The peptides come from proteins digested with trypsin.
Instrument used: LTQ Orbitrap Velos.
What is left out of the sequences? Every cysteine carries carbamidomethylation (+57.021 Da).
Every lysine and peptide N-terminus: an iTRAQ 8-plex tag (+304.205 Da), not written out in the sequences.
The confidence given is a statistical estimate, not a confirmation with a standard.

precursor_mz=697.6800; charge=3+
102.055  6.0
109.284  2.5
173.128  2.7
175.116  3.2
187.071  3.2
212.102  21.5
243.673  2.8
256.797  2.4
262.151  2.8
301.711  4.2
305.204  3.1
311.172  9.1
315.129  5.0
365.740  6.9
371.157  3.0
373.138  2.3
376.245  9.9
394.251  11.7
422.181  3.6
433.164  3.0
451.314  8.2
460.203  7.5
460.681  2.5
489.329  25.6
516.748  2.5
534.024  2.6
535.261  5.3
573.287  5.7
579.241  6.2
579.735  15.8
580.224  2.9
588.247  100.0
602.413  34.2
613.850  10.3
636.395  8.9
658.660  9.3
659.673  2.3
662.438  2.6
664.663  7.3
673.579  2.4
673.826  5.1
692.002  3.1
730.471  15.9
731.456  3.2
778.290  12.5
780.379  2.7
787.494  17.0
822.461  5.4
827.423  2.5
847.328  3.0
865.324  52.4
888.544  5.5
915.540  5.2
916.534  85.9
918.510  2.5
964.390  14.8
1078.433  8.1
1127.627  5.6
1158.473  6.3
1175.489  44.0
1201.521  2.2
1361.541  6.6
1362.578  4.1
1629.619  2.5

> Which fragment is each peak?
588.247 → y9++
916.534 → b6
865.324 → y6
1175.489 → y9
602.413 → b3
489.329 → b2
212.102 → PN internal
787.494 → b5
730.471 → b4
579.735 → y9-NH3++
964.390 → y7
778.290 → y5
376.245 → b1
311.172 → PNV internal
1078.433 → y8
1361.541 → y11
1158.473 → y9-NH3
579.241 → y9-H2O++
102.055 → imm. E
1127.627 → b8
888.544 → a6
535.261 → y4
315.129 → QGE internal
422.181 → y3
187.071 → GE internal
175.116 → y1
692.002 → p-NH3+++
433.164 → y6++
262.151 → y2

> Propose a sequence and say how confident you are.
ALIQGEPNVSY[Phospho]ICSR
Confidence in the match: 99%